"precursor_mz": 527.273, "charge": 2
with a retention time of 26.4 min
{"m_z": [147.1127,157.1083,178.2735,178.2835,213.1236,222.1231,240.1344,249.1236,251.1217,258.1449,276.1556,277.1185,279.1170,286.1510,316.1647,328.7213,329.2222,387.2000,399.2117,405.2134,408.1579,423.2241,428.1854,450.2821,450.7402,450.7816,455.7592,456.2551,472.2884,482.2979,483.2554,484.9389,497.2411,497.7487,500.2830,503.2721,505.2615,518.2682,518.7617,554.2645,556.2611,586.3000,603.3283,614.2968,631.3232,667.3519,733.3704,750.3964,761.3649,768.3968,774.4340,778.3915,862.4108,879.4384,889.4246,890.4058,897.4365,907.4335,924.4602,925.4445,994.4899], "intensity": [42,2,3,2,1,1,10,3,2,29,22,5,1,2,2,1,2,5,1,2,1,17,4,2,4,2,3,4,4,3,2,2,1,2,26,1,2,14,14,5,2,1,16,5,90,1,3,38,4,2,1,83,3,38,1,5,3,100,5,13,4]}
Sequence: RETLMFEK (confident)
Modifications: none
Matched intensity: 87%
Measured neutral mass: 1052.531 Da
Residues whose order the peaks leave open: none
Matched peaks: {"907.4335": "b7", "631.3232": "b5", "778.3915": "b6", "147.1127": "y1", "879.4384": "a7", "750.3964": "a6", "258.1449": "y2-H2O", "500.2830": "b4", "276.1556": "y2", "423.2241": "y3", "603.3283": "a5", "518.2682": "prec-H2O++", "518.7617": "prec-NH3++", "277.1185": "int FE", "387.2000": "b3", "554.2645": "y4", "890.4058": "b7-NH3", "614.2968": "b5-NH3", "472.2884": "a4", "761.3649": "b6-NH3", "897.4365": "y7", "249.1236": "int FE-CO", "768.3968": "y6", "286.1510": "b2", "483.2554": "b4-NH3", "405.2134": "y3-H2O", "251.1217": "int MF-CO", "316.1647": "b5++", "667.3519": "y5", "889.4246": "b7-H2O", "408.1579": "int MFE", "279.1170": "int MF"}

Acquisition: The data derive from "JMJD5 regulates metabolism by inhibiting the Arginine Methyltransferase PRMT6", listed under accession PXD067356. Species in the dataset: Homo sapiens and Mus musculus. Digestion enzyme: trypsin. The instrument in this experiment was Orbitrap Fusion Lumos; ions were fragmented by HCD.